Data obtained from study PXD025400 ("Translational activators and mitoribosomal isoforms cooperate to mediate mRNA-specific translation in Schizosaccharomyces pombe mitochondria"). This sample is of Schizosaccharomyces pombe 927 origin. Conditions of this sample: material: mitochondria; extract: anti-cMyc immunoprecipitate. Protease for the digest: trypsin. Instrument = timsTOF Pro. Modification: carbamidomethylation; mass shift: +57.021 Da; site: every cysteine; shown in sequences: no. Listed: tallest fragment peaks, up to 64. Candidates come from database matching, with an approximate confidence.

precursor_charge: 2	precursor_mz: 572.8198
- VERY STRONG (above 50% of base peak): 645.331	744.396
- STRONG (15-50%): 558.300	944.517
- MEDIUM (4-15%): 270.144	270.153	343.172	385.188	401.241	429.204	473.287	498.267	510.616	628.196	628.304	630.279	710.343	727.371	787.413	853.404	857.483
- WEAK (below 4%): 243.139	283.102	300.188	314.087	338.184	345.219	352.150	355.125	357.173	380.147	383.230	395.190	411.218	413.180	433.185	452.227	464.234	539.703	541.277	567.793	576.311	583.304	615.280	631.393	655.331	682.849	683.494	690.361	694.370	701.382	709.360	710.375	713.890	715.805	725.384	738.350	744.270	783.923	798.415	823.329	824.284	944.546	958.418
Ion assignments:
y6: 645.331
y7: 744.396
y9: 944.517
y5: 558.300
y8: 857.483
y6-NH3: 628.304
b4: 401.241
b3-H2O: 270.144
y3-NH3: 343.172
y7-NH3: 727.371
y5-NH3: 541.277
b4-H2O: 383.230
Possible peptides: {"SISIVSPTANR": "99%"}
Calculated mass: 1143.6248 Da | Matched intensity: 63% | Cleavages seen: 5 of 10 | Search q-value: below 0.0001 | Source protein: Sterol regulatory element-binding protein cleavage-activating protein (scp1, O43043) | Protein positions: 743-753 | Species: Schizosaccharomyces pombe | Precursor neutral mass: 1143.625 Da | Order taken from the database: S1-I2, P7-R11